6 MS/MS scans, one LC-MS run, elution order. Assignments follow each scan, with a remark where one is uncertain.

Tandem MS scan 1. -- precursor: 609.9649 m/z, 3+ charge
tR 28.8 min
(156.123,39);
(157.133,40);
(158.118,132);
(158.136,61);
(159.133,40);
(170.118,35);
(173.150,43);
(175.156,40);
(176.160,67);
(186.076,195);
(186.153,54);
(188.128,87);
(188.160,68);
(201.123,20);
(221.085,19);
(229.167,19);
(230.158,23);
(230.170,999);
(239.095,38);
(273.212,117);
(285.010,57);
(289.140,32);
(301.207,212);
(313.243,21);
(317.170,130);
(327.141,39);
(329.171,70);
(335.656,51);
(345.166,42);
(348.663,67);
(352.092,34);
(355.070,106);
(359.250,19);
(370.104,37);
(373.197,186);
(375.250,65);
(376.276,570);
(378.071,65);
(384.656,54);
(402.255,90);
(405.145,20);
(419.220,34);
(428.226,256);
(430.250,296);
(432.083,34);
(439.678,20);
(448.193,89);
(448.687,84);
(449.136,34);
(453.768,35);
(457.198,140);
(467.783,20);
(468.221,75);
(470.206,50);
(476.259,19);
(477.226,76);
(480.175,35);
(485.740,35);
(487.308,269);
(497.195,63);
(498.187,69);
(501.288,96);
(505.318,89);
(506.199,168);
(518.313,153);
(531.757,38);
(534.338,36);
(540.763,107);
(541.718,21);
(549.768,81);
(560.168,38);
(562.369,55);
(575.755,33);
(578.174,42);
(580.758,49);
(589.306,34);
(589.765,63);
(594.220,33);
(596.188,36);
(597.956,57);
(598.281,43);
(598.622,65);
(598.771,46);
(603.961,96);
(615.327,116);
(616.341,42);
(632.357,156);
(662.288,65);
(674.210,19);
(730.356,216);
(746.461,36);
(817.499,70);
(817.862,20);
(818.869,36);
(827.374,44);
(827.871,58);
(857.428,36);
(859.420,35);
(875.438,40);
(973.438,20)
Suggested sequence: (tmt)-AEANDQDAIQEK(tmt) with a calcium ion in place of two protons (+37.947 Da); the site is not settled
Probability: 90%
Close rivals: none in contention
Annotation:
| m/z | ion |
|---|---|
| 230.170 | tag ion |
| 376.276 | y1 |
| 430.250 | b2 |
| 487.308 | y2-H2O |
| 730.356 | b5 |
| 301.207 | b1 |
| 273.212 | a1 |
| 615.327 | b4 |
| 540.763 | y7-H2O++ |
| 603.961 | parent-H2O+++ |
| 501.288 | b3 |
| 402.255 | a2 |
| 505.318 | y2 |
| 549.768 | y7++ |
| 477.226 | y6-NH3++ |
| 817.499 | y5 |
| 598.771 | y8-NH3++ |
| 598.281 | y8-H2O++ |
| 746.461 | y4 |
| 485.740 | y6++ |
| 359.250 | y1-NH3 |

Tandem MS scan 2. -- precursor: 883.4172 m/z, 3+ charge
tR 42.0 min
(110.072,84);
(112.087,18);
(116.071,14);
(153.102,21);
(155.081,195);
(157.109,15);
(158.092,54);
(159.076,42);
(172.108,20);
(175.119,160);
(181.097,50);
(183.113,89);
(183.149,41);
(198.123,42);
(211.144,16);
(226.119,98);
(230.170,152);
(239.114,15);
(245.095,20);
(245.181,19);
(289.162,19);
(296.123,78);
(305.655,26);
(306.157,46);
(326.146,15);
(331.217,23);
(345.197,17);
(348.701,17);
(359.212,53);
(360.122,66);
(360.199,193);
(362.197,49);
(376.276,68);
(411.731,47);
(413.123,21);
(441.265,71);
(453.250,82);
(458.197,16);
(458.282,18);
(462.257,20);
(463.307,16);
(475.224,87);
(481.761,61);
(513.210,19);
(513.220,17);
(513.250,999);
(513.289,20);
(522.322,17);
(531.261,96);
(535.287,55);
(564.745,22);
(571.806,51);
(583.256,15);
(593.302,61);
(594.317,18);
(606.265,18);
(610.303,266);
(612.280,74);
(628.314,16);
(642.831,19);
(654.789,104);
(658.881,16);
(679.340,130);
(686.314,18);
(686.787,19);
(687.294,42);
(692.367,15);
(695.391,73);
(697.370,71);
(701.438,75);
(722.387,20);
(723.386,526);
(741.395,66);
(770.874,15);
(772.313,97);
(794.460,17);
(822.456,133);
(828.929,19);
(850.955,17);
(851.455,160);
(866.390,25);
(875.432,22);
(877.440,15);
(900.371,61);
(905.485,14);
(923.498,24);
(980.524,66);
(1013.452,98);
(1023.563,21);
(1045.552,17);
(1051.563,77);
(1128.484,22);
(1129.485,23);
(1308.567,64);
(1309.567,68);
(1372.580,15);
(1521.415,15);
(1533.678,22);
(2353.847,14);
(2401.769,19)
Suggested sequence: none found

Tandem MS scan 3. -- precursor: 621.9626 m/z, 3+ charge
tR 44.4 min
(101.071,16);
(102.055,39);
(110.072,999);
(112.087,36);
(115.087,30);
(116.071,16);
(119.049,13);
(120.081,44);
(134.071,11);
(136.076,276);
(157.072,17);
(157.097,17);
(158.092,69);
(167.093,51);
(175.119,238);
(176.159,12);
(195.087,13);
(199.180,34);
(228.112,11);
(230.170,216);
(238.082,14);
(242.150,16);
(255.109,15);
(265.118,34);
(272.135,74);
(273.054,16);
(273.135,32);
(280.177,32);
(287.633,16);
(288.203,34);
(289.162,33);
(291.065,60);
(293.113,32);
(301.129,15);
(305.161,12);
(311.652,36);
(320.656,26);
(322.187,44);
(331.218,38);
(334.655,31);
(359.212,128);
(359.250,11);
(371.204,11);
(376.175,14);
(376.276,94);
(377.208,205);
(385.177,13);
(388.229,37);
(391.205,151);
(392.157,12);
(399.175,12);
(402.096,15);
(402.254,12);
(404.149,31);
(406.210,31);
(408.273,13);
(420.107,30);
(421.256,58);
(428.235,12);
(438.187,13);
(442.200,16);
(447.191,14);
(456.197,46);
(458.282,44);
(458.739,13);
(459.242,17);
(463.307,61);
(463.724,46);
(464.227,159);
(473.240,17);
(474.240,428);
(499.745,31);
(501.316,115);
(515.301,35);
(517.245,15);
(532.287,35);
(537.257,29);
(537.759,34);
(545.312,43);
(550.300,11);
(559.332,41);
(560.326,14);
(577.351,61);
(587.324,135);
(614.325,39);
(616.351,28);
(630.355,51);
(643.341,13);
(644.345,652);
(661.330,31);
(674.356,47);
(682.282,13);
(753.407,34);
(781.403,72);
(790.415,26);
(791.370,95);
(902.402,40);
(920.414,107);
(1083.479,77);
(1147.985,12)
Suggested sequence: no reliable match

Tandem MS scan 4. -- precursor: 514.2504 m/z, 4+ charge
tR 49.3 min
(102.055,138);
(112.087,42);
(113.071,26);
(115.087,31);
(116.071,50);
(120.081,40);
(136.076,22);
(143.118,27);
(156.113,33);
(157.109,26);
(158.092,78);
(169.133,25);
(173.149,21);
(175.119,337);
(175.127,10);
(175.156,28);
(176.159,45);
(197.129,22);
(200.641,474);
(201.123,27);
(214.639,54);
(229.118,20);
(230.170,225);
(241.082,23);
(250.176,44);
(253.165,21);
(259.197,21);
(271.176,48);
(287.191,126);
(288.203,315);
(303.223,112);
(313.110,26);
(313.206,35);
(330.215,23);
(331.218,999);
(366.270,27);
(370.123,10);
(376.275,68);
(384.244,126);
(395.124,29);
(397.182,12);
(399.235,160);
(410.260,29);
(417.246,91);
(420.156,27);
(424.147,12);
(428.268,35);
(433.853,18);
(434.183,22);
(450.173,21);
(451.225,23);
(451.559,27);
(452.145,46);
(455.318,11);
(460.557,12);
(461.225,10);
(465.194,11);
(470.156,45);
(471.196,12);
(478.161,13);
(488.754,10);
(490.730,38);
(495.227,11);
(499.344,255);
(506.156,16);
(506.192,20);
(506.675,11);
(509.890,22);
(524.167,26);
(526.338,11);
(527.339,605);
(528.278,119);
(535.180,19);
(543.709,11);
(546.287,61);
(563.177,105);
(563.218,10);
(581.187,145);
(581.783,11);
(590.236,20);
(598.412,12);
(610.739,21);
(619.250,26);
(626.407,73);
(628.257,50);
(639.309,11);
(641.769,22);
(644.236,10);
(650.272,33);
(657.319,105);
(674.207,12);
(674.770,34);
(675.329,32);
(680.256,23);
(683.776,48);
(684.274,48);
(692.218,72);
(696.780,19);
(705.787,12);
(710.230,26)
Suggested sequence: (tmt)-TPVVEGLTEGEEEELR plus a calcium ion in place of two protons (+37.947 Da), site not determined
Probability: 90%
Close rivals: none in contention
Annotation:
| m/z | ion |
|---|---|
| 331.218 | b1 |
| 527.339 | b3 |
| 175.119 | y1 |
| 288.203 | y2 |
| 499.344 | a3 |
| 230.170 | tag ion |
| 399.235 | y3-H2O |
| 102.055 | E immonium |
| 528.278 | y4-H2O |
| 303.223 | a1 |
| 657.319 | y5-H2O |
| 417.246 | y3 |
| 158.092 | y1-NH3 |
| 626.407 | b4 |
| 546.287 | y4 |
| 271.176 | y2-NH3 |
| 112.087 | R-NH3 immonium |
| 428.268 | b2 |
| 650.272 | y11++ |
| 675.329 | y5 |
| 410.260 | b2-H2O |
| 201.123 | int(VE-CO) |
| 157.109 | y1-H2O |
| 169.133 | int(PV-CO) |
| 197.129 | int(PV) |
| 450.173 | y7++ |
| 229.118 | int(VE) |
| 705.787 | y12-H2O++ |
| 598.412 | a4 |

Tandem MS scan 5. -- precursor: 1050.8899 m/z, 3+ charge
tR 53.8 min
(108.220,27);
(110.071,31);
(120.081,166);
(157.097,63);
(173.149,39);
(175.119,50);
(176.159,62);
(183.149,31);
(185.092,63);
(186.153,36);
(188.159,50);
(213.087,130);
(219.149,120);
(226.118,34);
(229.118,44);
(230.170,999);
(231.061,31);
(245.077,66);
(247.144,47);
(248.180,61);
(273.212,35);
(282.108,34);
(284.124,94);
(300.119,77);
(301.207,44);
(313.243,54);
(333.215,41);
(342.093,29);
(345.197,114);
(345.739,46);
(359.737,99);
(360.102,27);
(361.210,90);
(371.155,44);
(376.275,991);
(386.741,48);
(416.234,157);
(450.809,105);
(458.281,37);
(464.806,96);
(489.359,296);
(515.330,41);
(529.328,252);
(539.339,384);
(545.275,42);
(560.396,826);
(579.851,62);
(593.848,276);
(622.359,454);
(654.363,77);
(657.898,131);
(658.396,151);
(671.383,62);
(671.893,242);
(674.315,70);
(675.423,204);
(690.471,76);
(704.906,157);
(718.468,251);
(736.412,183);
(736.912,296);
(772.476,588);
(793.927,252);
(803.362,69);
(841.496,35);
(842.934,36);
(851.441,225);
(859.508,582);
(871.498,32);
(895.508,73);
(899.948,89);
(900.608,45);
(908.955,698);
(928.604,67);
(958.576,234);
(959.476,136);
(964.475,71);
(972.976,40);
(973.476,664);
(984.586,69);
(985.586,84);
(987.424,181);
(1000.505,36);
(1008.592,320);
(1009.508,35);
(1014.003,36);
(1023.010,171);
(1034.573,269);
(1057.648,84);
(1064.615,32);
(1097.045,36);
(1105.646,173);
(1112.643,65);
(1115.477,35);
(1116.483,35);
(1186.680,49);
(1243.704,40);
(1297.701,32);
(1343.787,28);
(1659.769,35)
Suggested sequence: (tmt)-MK(tmt)PIEEGVEDDDEVFVSPDALK(tmt) selected as M+1
Probability: 99%
Close rivals: none in contention
Annotation:
| m/z | ion |
|---|---|
| 230.170 | tag ion |
| 376.275 | y1 |
| 560.396 | y3 |
| 908.955 | b12++ |
| 973.476 | b13++ |
| 772.476 | y5 |
| 859.508 | y6 |
| 622.359 | b7++ |
| 489.359 | y2 |
| 736.912 | b9++ 13C |
| 593.848 | b6++ |
| 529.328 | b5++ |
| 793.927 | b10++ |
| 718.468 | b2 |
| 671.893 | b8++ |
| 958.576 | y7 |
| 851.441 | b11++ |
| 675.423 | y4 |
| 736.412 | b9++ |
| 1105.646 | y8 |
| 1023.010 | b14++ |
| 120.081 | F immonium |
| 658.396 | y4-NH3 |
| 213.087 | int(PD) |
| 219.149 | int(VF-CO) |
| 359.737 | b2++ |
| 464.806 | b4++ |
| 284.124 | int(PDA) |
| 361.210 | b1 |
| 899.948 | b12-H2O++ |
| 1057.648 | b5 |
| 300.119 | int(SPD) |
| 690.471 | a2 |
| 964.475 | b13-H2O++ |
| 928.604 | b4 |
| 245.077 | int(ED) |
| 185.092 | int(SP) |
| 157.097 | int(GV) |
| 1186.680 | b6 |
| 386.741 | y5++ |
| 247.144 | int(VF) |
| 900.608 | a4 |
| 371.155 | int(SPDA) |
| 229.118 | int(VE) |
| 333.215 | a1 |
| 1243.704 | b7 |
| 1014.003 | b14-H2O++ |
| 842.934 | b11-NH3++ |
| 841.496 | y6-H2O |
| 282.108 | int(SPD-H2O) |
| 231.061 | int(DD) |
| 342.093 | int(EDD-H2O) |
| 360.102 | int(EDD) |

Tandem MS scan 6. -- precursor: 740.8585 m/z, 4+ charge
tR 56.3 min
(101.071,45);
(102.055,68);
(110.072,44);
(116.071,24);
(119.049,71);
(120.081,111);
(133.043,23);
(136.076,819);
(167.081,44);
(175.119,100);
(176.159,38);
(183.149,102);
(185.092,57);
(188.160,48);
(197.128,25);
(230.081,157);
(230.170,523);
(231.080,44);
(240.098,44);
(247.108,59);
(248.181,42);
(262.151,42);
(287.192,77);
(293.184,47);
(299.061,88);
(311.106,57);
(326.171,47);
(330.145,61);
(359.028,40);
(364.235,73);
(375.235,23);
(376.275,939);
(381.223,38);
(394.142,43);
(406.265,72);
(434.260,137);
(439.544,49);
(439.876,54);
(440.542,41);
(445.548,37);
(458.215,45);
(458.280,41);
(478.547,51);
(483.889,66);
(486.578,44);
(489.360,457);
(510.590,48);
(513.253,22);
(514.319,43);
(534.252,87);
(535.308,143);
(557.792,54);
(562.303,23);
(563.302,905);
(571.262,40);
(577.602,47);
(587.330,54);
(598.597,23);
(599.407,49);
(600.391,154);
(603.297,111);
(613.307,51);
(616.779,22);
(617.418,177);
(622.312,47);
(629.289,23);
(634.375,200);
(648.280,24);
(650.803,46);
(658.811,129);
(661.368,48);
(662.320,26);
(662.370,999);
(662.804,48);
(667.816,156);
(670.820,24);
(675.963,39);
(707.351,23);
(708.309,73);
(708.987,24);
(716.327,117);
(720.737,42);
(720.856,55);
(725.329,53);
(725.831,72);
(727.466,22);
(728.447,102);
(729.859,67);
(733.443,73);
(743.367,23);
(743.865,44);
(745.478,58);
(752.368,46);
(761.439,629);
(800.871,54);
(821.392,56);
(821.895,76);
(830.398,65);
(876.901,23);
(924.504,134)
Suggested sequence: (tmt)-GFEVVYM(ox)TEPIDEYC(cam)VQQLK(tmt) with a calcium ion in place of two protons (+37.947 Da); the site is not settled
Probability: 85%
Close rivals: none in contention
Annotation:
| m/z | ion |
|---|---|
| 662.370 | b4 |
| 376.275 | y1 |
| 563.302 | b3 |
| 136.076 | Y immonium |
| 761.439 | b5 |
| 230.170 | tag ion |
| 489.360 | y2 |
| 634.375 | a4 |
| 617.418 | y3 |
| 667.816 | y8++ |
| 600.391 | y3-NH3 |
| 535.308 | a3 |
| 434.260 | b2 |
| 924.504 | b6 |
| 658.811 | y8-H2O++ |
| 716.327 | y9-H2O++ |
| 120.081 | F immonium |
| 728.447 | y4-NH3 |
| 287.192 | b1 |
| 821.895 | y11-H2O++ 13C |
| 733.443 | a5 |
| 406.265 | a2 |
| 725.831 | y9++ 13C |
| 102.055 | E immonium |
| 830.398 | y11++ |
| 745.478 | y4 |
| 311.106 | int(YM(ox)) |
| 821.392 | y11-H2O++ |
| 725.329 | y9++ |
| 599.407 | y3-H2O |
| 326.171 | int(PID) |
| 101.071 | Q immonium |
| 133.043 | C(cam) immonium |
| 727.466 | y4-H2O |

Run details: Derived from Mus musculus. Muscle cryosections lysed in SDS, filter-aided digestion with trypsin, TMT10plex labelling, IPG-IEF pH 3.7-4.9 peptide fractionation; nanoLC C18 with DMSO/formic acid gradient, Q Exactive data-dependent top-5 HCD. Enzyme used for proteolysis: trypsin. MS2 spectra: HCD, acquired on Q Exactive.